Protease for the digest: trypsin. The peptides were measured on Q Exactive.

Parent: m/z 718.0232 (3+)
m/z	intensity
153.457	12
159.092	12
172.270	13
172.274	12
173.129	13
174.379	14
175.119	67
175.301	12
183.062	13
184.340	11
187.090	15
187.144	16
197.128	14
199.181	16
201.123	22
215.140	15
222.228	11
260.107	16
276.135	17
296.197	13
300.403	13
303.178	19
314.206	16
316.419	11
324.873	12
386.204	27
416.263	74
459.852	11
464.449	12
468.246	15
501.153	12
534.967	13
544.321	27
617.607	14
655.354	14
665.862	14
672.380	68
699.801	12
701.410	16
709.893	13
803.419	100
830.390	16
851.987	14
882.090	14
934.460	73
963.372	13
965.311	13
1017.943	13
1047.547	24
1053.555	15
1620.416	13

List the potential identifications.
TGLNVEESFQLMMQQIQR (0.98)

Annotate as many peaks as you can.
175.119 = y(1) | 303.178 = y(2) | 416.263 = y(3) | 544.321 = y(4) | 672.380 = y(5) | 803.419 = y(6) | 934.460 = y(7) | 1047.547 = y(8) | 386.204 = b(4) | 830.390 = b(8) | 655.354 = y(5)-NH3 | 468.246 = b(5)-NH3 | 260.107 = internal MQ | 276.135 = internal FQ